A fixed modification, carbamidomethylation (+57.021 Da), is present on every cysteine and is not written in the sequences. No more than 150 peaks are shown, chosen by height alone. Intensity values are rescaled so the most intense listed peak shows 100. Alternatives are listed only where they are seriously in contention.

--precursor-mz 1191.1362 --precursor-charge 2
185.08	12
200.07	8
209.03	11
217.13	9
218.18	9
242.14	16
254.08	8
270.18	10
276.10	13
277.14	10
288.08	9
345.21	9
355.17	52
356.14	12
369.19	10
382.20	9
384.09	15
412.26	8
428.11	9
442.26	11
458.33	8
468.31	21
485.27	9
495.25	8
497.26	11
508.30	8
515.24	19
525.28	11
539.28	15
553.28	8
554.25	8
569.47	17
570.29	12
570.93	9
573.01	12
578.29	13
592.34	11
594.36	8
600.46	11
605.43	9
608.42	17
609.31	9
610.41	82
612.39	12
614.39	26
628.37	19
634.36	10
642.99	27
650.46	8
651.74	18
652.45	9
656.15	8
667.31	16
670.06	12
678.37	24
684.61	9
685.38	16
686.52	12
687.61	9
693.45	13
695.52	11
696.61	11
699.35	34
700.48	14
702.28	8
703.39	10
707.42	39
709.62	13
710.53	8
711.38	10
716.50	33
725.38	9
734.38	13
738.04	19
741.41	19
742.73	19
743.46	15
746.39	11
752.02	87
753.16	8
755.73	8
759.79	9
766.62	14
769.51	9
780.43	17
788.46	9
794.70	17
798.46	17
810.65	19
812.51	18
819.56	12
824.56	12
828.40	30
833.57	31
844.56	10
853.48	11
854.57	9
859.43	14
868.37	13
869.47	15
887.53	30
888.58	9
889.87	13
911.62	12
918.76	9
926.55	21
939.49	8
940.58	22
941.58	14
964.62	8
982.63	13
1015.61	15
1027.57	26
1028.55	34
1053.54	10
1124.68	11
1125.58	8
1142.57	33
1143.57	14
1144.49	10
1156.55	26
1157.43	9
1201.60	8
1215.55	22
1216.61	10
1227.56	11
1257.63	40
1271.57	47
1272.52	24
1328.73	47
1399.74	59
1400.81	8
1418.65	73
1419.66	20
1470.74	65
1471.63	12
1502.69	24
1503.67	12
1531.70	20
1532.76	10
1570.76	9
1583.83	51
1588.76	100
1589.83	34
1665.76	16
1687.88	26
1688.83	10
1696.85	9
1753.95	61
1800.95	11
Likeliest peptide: DLSAAGIGLLAAATQSLSMPASLGR[Label:13C(6)15N(4)] (99%)
Calculated mass: 2380.2660 Da | Mass error: -3.4 ppm | Cleavages seen: 18 of 24 | Source protein: Matrin-3 (MATR3, P43243) | Position in protein: 20-44 | Neutral mass: 2380.258 Da | Order taken from the database: D1-A5, S16-L17, P20-A21
Peaks accounted for: 610.41 y6; 1470.74 y15; 1753.95 y18; 1399.74 y14; 355.17 y3; 1583.83 y16; 1328.73 y13; 1257.63 y12; 1028.55 y10; 828.40 y8; 1156.55 y11; 515.24 b6; 628.37 b7; 741.41 y7; 780.43 b9-H2O; 798.46 b9; 667.31 b8-H2O; 685.38 b8; 242.14 y2; 982.63 b11; 1471.63 y15 iso1; 356.14 y3 iso1; 185.08 y1; 911.62 b10; 497.26 b6-H2O; 1124.68 b13; 592.34 y6-H2O; 442.26 y4; 1053.54 b12; 369.19 b4-H2O; 1696.85 y17; 288.08 a3; 1157.43 y11 iso1; 964.62 b11-H2O; 1400.81 y14 iso1; 1125.58 b13 iso1; 495.25 y5-H2O; 458.33 b5

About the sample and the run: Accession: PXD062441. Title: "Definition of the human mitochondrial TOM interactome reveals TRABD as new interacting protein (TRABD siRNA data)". The sample was sourced from Homo sapiens. Experimental condition: strain: HEK293 Flp-In T-REx; material: whole cell lysate; medium: SILAC DMEM high glucose with 10% dialyzed FBS; time: 72 h after siRNA transfection; silac mix: TRABD siRNA versus non-targeting siRNA. Enzyme used for proteolysis: trypsin. Data were collected with HCD fragmentation on Orbitrap Ascend. MS2 resolution: low (0.5 m/z tolerance).